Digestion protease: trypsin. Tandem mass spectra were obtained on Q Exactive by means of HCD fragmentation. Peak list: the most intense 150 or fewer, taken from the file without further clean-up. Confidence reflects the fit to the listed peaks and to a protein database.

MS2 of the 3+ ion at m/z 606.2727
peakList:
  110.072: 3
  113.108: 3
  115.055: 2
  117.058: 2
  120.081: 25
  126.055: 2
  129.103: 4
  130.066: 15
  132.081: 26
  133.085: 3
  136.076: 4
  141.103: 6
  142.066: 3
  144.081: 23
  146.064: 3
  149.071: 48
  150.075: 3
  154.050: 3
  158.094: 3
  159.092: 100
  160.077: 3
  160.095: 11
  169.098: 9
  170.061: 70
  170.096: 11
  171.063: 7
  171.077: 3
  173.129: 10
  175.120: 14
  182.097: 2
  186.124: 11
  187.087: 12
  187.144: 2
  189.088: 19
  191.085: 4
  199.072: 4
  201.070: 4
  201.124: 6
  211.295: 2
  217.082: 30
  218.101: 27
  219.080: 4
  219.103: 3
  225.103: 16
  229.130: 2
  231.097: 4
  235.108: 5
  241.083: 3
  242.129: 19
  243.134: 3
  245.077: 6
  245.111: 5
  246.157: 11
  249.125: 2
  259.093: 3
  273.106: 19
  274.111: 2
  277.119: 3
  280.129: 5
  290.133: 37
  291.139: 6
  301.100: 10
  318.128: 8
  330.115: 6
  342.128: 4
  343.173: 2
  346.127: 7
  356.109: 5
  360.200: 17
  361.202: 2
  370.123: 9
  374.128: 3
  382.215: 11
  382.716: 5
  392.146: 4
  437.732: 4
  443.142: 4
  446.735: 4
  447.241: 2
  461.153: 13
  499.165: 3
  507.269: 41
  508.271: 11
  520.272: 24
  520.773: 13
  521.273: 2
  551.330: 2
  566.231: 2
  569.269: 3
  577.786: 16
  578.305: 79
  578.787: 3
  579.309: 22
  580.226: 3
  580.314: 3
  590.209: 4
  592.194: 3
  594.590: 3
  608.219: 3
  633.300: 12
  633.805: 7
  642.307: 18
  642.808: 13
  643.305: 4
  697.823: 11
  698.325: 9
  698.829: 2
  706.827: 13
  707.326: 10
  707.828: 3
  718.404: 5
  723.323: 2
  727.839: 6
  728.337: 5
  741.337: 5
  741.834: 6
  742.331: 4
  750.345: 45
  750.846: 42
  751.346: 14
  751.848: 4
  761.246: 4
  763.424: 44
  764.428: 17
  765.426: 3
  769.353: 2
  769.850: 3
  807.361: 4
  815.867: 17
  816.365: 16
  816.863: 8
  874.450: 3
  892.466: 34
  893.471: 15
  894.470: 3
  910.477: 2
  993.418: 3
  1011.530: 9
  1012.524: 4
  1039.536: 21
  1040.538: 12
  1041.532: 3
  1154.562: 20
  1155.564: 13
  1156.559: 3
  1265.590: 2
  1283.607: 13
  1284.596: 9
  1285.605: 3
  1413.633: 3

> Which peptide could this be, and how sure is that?
WMSEEDFEK[Carbamidomethyl]AFNAR - 90%

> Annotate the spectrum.
- F immonium, 120.081
- y1-NH3, 158.094
- W immonium, 159.092
- W immonium 13C, 160.095
- y1, 175.120
- internal SE-CO, 189.088
- internal MS-CO, 191.085
- internal SE-H2O, 199.072
- internal MS-H2O, 201.070
- internal SE, 217.082
- internal MS, 219.080
- y2-NH3, 229.130
- internal EE-CO, 231.097
- internal EE-H2O, 241.083
- internal ED, 245.077
- y2, 246.157
- internal FE-CO, 249.125
- internal EE, 259.093
- internal FE, 277.119
- a2, 290.133
- a2 13C, 291.139
- b2, 318.128
- y3-NH3, 343.173
- internal SEE, 346.127
- y3, 360.200
- y3 13C, 361.202
- y6++, 382.215
- y6++ 13C, 382.716
- internal EDF, 392.146
- y7-H2O++, 437.732
- y7++, 446.735
- internal SEED, 461.153
- y4, 507.269
- y4 13C, 508.271
- y8++, 520.272
- y8++ 13C, 520.773
- y8++ 13C2, 521.273
- y9-NH3++, 569.269
- y9++, 577.786
- y5, 578.305
- y5 13C, 579.309
- y5 13C2, 580.314
- y10-H2O++, 633.300
- y10-H2O++ 13C, 633.805
- y10++, 642.307
- y10++ 13C, 642.808
- y10++ 13C2, 643.305
- y11-H2O++, 697.823
- y11-H2O++ 13C, 698.325
- y11-H2O++ 13C2, 698.829
- y11++, 706.827
- y11++ 13C, 707.326
- y11++ 13C2, 707.828
- y12-H2O++, 741.337
- y12-NH3++, 741.834
- y12-NH3++ 13C, 742.331
- y12++, 750.345
- y12++ 13C, 750.846
- y12++ 13C2, 751.346
- y12++ 13C3, 751.848
- y6, 763.424
- y6 13C, 764.428
- y6 13C2, 765.426
- y13++, 815.867
- y13++ 13C, 816.365
- y13++ 13C2, 816.863
- y7-H2O, 874.450
- y7, 892.466
- y7 13C, 893.471
- y7 13C2, 894.470
- y8, 1039.536
- y8 13C, 1040.538
- y8 13C2, 1041.532
- y9, 1154.562
- y9 13C, 1155.564
- y9 13C2, 1156.559
- y10-H2O, 1265.590
- y10, 1283.607

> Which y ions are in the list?
y1, y2, y3, y4, y5, y6, y7, y8, y9, y10, y11, y12 and y13.